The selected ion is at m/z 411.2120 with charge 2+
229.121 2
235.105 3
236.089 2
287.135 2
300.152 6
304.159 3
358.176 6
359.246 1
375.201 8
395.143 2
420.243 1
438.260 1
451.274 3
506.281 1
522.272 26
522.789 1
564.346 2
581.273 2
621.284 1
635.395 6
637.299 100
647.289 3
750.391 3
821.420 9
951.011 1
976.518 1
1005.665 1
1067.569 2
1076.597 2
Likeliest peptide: AIDFAER
ID confidence: high, 99%
Formula: C36H56N10O12 | Calculated mass: 820.4079 Da | Measured neutral mass: 820.409 Da
Fragment matches: 229.121 int ID; 287.135 y2-NH3; 300.152 b3; 304.159 y2; 358.176 y3-NH3; 375.201 y3; 522.272 y4; 637.299 y5; 750.391 y6; 821.420 parent

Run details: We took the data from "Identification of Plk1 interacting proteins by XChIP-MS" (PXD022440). The sample was taken from Xenopus laevis. Sample conditions: material: chromatin immunoprecipitate from sperm nuclei replicated in egg extract; extract: formaldehyde cross-linked chromatin immunoprecipitation, in-gel tryptic digest. The proteins had been digested by trypsin. Note that the instrument was TripleTOF 4600.